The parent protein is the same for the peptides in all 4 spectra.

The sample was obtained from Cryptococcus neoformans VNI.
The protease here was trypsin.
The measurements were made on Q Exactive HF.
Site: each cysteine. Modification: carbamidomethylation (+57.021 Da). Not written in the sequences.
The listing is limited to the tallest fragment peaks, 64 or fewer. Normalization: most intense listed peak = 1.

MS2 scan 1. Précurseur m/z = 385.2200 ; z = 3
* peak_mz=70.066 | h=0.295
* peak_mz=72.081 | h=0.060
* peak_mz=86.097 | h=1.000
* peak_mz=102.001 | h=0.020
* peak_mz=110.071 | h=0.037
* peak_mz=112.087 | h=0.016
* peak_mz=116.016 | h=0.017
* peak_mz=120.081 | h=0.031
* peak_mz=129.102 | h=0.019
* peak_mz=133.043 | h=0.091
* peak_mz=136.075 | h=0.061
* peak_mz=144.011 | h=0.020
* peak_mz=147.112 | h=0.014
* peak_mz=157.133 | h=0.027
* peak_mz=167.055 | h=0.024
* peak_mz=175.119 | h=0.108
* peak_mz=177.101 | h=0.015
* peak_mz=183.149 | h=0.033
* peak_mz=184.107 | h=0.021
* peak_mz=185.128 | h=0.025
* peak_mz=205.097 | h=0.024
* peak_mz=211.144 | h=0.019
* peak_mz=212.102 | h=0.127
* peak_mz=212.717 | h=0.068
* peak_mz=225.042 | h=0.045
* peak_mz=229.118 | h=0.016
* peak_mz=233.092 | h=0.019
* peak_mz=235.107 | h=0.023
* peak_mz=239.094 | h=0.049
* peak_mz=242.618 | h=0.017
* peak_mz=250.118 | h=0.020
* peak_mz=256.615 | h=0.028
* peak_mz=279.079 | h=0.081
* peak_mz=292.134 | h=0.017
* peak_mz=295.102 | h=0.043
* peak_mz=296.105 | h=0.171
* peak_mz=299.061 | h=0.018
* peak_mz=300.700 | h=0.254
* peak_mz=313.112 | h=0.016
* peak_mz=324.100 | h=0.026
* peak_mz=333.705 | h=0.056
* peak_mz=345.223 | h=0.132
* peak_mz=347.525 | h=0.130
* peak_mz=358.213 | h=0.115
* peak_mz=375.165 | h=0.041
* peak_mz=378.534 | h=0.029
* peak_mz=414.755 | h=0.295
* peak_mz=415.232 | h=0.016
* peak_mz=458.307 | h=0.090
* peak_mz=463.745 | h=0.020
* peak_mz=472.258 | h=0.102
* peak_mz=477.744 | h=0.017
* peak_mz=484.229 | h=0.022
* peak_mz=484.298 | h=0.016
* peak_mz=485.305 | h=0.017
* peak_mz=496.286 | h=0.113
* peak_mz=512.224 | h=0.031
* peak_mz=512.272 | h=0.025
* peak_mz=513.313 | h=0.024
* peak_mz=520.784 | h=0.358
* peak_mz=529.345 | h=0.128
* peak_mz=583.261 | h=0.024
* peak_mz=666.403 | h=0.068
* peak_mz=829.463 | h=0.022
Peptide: LPNYHAIGIR
Conf.: 0.99
Annotated peaks: 175.119 y1, 345.223 y3, 458.307 y4, 529.345 y5, 666.403 y6, 333.705 y6²⁺, 829.463 y7, 415.232 y7²⁺, 472.258 y8²⁺, 520.784 y9²⁺, 347.525 y9³⁺, 211.144 b2, 463.745 y8-NH3²⁺, 512.272 y9-NH3²⁺, 183.149 a2, 157.133 int(AI-CO), 184.107 int(PN-CO), 185.128 int(AI), 212.102 int(PN), 375.165 int(PNY), 512.224 int(PNYH), 583.261 int(PNYHA), 70.066 imm. P, 86.097 imm. L/I, 110.071 imm. H, 112.087 imm. R-NH3, 136.075 imm. Y

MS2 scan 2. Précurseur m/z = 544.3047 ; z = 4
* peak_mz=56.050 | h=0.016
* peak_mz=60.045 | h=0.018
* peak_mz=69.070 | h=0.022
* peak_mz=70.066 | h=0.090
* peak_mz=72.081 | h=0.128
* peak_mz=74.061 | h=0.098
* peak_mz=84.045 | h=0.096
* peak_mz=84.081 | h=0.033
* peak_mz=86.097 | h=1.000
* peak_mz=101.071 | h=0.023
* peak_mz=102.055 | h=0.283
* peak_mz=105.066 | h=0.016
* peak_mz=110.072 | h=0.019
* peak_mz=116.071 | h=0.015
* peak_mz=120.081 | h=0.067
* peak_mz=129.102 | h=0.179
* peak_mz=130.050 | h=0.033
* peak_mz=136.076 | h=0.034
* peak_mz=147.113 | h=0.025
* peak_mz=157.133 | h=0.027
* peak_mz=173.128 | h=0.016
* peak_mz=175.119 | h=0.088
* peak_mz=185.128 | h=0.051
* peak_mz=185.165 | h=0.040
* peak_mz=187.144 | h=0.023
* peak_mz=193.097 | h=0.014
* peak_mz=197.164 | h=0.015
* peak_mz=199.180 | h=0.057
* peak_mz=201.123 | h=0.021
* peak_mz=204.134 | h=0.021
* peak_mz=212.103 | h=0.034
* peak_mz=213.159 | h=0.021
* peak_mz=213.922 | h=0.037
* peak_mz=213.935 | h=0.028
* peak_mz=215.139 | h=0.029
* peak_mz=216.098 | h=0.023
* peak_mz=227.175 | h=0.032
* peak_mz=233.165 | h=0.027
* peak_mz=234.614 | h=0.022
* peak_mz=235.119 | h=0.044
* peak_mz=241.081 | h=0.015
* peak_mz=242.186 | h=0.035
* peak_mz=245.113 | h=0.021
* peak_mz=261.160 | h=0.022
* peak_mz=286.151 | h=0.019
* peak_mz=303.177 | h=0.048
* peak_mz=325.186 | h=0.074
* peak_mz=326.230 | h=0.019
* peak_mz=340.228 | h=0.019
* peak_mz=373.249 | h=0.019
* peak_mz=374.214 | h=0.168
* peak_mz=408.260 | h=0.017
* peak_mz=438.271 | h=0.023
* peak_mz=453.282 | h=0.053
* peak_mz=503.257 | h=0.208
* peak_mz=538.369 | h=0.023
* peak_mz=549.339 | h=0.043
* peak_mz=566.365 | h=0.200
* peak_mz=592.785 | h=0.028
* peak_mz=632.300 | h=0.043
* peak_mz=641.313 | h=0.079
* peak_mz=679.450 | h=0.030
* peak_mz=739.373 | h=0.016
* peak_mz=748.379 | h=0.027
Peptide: KIPNLILTPHIGGSTEEAQR
Conf.: 0.99
Annotated peaks: 175.119 y1, 303.177 y2, 374.214 y3, 503.257 y4, 632.300 y5, 592.785 y11²⁺, 641.313 y12²⁺, 748.379 y14²⁺, 242.186 b2, 453.282 b4, 566.365 b5, 679.450 b6, 340.228 b6²⁺, 286.151 y2-NH3, 739.373 y14-H2O²⁺, 549.339 b5-NH3, 538.369 a5, 187.144 int(LT-CO), 199.180 int(LI-CO), 212.103 int(PN), 215.139 int(LT), 227.175 int(LI), 235.119 int(PH), 325.186 int(IPN), 438.271 int(IPNL), 60.045 imm. S, 70.066 imm. P, 74.061 imm. T, 84.045 imm. E-H2O, 84.081 imm. K-NH3, 86.097 imm. L/I, 101.071 imm. Q, 102.055 imm. E, 110.072 imm. H

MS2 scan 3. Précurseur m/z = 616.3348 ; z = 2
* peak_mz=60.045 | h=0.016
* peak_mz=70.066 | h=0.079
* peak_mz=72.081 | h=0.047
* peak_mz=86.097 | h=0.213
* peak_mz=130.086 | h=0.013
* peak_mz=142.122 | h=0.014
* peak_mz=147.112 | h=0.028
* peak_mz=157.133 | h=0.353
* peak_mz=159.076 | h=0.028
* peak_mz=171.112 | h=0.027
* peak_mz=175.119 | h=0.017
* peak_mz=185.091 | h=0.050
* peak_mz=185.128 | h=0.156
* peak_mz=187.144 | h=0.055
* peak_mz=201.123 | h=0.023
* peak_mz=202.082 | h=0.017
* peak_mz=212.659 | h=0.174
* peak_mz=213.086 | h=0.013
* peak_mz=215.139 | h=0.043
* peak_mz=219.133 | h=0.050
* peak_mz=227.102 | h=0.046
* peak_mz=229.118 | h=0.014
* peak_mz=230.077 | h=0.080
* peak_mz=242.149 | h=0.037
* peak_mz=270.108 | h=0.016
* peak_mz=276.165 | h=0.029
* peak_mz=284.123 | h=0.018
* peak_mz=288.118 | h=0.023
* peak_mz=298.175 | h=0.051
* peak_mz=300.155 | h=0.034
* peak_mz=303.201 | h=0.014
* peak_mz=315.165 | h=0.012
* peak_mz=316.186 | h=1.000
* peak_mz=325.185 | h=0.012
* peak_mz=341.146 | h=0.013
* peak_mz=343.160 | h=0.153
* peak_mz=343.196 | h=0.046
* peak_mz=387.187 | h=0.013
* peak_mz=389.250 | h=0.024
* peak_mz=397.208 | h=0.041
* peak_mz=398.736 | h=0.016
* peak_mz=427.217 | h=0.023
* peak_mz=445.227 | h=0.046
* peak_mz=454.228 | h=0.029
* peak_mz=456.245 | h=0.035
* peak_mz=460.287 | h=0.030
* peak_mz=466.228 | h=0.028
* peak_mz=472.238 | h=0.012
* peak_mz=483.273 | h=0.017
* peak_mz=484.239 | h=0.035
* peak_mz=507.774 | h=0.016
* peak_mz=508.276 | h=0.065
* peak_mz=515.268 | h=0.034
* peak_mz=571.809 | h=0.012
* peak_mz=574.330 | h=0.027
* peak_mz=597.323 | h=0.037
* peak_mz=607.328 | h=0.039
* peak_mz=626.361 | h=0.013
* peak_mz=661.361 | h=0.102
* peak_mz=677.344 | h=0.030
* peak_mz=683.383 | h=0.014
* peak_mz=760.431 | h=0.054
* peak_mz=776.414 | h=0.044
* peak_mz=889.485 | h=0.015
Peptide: AIGTEVSNALTR
Conf.: 0.99
Annotated peaks: 175.119 y1, 276.165 y2, 389.250 y3, 460.287 y4, 574.330 y5, 661.361 y6, 760.431 y7, 185.128 b2, 242.149 b3, 343.196 b4, 472.238 b5, 515.268 y10-H2O²⁺, 571.809 y11-H2O²⁺, 325.185 b4-H2O, 454.228 b5-H2O, 157.133 a2, 607.328 p-H2O²⁺, 270.108 int(GTE-H2O), 288.118 int(GTE), 387.187 int(GTEV), 60.045 imm. S, 72.081 imm. V, 86.097 imm. L/I

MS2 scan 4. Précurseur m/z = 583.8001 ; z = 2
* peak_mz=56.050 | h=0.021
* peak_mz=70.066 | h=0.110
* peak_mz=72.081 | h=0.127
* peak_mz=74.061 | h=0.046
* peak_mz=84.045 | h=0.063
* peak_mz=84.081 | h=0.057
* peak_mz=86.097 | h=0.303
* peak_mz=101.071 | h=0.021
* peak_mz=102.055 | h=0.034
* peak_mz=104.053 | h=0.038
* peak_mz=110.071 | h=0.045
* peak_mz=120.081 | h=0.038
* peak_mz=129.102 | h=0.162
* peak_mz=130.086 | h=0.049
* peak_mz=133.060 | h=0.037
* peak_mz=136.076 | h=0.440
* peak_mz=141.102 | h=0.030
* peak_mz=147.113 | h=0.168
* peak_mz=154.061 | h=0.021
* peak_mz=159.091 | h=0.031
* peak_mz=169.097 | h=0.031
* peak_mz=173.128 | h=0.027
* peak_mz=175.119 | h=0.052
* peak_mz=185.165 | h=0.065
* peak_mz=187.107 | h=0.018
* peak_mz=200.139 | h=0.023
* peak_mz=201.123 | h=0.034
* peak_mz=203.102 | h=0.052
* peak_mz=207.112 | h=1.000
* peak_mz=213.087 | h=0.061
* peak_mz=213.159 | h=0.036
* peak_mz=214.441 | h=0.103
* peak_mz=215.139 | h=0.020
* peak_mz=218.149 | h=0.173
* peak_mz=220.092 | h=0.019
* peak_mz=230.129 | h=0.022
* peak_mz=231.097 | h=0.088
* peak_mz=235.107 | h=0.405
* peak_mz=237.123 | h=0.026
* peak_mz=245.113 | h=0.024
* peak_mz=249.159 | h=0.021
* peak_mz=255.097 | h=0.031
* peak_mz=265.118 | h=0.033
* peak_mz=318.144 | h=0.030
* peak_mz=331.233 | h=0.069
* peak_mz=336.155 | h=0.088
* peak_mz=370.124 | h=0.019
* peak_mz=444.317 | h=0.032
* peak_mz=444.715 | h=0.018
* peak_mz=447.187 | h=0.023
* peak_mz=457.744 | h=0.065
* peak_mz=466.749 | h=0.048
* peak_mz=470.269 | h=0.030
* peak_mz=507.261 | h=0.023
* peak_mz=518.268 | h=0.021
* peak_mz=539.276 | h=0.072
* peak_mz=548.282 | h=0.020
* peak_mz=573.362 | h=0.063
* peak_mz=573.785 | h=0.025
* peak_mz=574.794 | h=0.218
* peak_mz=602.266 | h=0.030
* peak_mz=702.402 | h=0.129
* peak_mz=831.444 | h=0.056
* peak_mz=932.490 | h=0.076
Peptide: AYTEEELIAK
Conf.: 0.99
Annotated peaks: 147.113 y1, 218.149 y2, 331.233 y3, 444.317 y4, 573.362 y5, 702.402 y6, 831.444 y7, 932.490 y8, 466.749 y8²⁺, 548.282 y9²⁺, 235.107 b2, 336.155 b3, 129.102 y1-H2O, 130.086 y1-NH3, 200.139 y2-H2O, 201.123 y2-NH3, 457.744 y8-H2O²⁺, 539.276 y9-H2O²⁺, 318.144 b3-H2O, 447.187 b4-H2O, 207.112 a2, 574.794 p-H2O²⁺, 203.102 int(TE-CO), 213.087 int(TE-H2O), 231.097 int(TE), 237.123 int(YT-CO), 265.118 int(YT), 74.061 imm. T, 84.045 imm. E-H2O, 84.081 imm. K-NH3, 86.097 imm. L/I, 102.055 imm. E, 136.076 imm. Y

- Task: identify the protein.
  2-oxoglutarate reductase (CNAG_00774, J9VML7).

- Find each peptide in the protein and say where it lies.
  AYTEEELIAK (128-137), LPNYHAIGIR (138-147), KIPNLILTPHIGGSTEEAQR (377-396), AIGTEVSNALTR (397-408).

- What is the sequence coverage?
  Residue count: 52 covered of 508 total (10%).